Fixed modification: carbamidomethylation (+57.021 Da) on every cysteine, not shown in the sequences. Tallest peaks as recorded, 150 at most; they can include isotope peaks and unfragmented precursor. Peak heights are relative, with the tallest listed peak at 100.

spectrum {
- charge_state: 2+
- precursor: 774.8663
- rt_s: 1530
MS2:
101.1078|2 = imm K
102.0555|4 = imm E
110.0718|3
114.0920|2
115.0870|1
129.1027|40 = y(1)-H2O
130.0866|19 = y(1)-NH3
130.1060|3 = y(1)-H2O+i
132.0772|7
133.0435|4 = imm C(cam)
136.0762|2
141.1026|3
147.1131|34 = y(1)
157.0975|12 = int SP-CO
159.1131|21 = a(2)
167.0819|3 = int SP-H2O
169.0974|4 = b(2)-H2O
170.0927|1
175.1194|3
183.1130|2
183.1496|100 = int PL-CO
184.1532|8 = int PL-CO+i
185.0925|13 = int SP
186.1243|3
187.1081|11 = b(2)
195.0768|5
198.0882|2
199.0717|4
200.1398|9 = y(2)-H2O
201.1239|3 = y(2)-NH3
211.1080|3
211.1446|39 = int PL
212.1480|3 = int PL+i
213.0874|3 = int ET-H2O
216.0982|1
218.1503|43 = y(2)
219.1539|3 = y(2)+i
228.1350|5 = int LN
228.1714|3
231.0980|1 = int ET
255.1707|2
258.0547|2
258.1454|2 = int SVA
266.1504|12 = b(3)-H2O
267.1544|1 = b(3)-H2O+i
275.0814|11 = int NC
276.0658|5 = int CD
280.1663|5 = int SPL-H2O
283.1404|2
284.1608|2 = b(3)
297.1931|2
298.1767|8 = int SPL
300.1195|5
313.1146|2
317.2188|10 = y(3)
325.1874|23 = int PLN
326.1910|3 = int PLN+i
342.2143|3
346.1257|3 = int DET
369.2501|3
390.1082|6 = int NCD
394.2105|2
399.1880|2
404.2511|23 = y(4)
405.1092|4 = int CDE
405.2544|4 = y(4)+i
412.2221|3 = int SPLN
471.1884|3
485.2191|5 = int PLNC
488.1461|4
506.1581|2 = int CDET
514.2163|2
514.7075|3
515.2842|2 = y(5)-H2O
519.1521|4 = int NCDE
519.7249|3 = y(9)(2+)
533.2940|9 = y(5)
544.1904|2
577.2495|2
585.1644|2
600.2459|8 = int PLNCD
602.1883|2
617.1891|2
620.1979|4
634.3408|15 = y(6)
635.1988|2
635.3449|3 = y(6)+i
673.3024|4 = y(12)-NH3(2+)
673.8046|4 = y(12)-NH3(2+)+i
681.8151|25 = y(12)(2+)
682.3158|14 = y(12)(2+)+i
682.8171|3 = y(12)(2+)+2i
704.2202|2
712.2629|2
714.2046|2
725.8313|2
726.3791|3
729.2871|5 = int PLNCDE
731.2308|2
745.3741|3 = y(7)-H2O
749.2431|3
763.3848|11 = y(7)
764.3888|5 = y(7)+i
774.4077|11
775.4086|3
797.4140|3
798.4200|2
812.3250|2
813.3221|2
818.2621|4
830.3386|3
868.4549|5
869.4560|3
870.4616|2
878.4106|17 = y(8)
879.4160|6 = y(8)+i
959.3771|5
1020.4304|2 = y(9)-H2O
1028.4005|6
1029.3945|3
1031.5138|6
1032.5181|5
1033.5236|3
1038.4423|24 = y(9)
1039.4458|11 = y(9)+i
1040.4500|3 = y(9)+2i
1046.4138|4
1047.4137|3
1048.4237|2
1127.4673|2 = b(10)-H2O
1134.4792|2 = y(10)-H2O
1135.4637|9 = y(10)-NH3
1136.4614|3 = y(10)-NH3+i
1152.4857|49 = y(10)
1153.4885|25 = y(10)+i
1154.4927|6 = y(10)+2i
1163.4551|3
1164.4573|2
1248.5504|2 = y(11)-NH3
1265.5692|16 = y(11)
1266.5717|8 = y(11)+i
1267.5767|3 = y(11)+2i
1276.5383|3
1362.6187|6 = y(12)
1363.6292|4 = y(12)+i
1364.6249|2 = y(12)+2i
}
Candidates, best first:
1. VSPLNCDETESVAK - 99%
Mods: only the fixed ones; Calculated monoisotopic mass: 1547.7137 Da; Precursor error: +2.8 ppm; Intensity explained: 81%; Backbone bonds with an ion: 12 of 13; Observed mass: 1547.718 Da; Peptide ends: one end was not made by the enzyme; Order not shown by the fragments: V1-S2

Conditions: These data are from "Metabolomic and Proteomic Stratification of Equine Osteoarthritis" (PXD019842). Source organism: Equus caballus. Proteins were proteolysed with trypsin. Spectra from Q Exactive.